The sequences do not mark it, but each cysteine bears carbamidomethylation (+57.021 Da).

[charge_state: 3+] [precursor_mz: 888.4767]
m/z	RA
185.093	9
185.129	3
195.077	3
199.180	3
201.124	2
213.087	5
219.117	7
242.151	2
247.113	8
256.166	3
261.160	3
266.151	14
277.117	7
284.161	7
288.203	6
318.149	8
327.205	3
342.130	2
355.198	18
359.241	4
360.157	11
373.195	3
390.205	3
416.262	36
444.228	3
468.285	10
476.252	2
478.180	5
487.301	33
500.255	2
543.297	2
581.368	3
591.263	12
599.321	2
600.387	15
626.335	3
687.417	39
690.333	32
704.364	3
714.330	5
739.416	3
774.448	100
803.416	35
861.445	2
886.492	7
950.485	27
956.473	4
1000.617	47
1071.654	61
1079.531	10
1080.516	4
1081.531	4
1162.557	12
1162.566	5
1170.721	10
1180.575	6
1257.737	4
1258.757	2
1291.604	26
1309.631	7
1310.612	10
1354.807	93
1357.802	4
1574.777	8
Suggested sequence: M(ox)VACIVLFETEPSVALISSLAGALR [99%]
Mods: oxidation on M1
Matched intensity: 88%
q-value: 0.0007
Source protein: Vitellogenin 6 precursor (vtg6, A0A8M1NG90)
Stretches of unproven order: M1-V2, P12-S13, L24-R25
Fragment matches: int PS 185.093, int AL 185.129, int IS 201.124, a2 219.117, int LAG 242.151, b2 247.113, int LF 261.160, int PSV-H2O 266.151, int FE 277.117, int PSV 284.161, y2 288.203, b3 318.149, int PSVA 355.198, y3 359.241, int LFE 390.205, y4 416.262, int VACI 444.228, int PSVAL 468.285, b4 478.180, y5 487.301, int PSVALI 581.368, b5 591.263, y6 600.387, b6-CH4SO 626.335, y7 687.417, b6 690.333, b7-CH4SO 739.416, y8 774.448, b7 803.416, b8-CH4SO 886.492, b8 950.485, y10 1000.617, y11 1071.654, b9 1079.531, b10-H2O 1162.566, y12 1170.721, b10 1180.575, b11-H2O 1291.604, b11 1309.631, y14 1354.807

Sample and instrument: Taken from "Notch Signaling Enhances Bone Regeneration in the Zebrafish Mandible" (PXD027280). The sample under study is from Danio rerio. Recorded for this sample: material: regenerating mandible tissue. Enzyme: trypsin. MS/MS acquired on Q Exactive HF. Note that fragments of known charge are reported as if singly charged.